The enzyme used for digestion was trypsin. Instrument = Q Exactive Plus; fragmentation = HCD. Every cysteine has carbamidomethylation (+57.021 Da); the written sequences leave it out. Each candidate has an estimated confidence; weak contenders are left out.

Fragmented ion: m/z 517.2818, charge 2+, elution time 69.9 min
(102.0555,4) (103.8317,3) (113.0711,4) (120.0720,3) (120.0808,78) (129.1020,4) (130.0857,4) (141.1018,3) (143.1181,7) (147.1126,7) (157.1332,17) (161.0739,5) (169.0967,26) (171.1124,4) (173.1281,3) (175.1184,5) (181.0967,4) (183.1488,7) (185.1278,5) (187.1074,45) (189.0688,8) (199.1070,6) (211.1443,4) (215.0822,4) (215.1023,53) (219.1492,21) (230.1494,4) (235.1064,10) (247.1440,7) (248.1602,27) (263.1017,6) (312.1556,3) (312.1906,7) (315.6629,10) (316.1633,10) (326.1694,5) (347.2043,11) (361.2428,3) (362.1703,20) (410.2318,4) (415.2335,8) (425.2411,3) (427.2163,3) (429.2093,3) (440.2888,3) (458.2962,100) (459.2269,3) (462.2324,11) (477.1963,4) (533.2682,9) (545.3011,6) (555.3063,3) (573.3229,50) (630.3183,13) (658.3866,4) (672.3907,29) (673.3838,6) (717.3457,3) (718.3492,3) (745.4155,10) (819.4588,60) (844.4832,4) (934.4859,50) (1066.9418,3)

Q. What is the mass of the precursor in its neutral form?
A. The expression (m/z − 1.00728) × 2 evaluates to 1032.549 Da.

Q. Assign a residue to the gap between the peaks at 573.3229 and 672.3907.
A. With a residue mass of 99.0684, valine (V) matches the gap of 99.0678.

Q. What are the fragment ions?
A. y1 at 147.1126; y2 at 248.1602; y3 at 361.2428; y4 at 458.2962; y5 at 573.3229; y6 at 672.3907; y7 at 819.4588; y7++ at 410.2318; y8 at 934.4859; b2 at 215.1023; b3 at 362.1703; y1-H2O at 129.1020; y1-NH3 at 130.0857; y2-H2O at 230.1494; y4-H2O at 440.2888; a2 at 187.1074; internal PI-CO at 183.1488; internal PI at 211.1443; internal FV-CO at 219.1492; internal DF-CO at 235.1064; internal FV at 247.1440; internal DF at 263.1017; internal VDP at 312.1556; internal PIT at 312.1906; internal DPI at 326.1694; internal VDPI at 425.2411; internal DPIT at 427.2163; internal DFVD at 477.1963; imm. F at 120.0808

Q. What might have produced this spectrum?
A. VDFVDPITK, 99%
Probable second peptide in the scan: ALPTFTAESPADATR (3+, m/z 516.60): y1 at 175.1184; b2 at 185.1278; y3 at 347.2043; y4 at 462.2324; y5 at 533.2682; y6 at 630.3183; y7 at 717.3457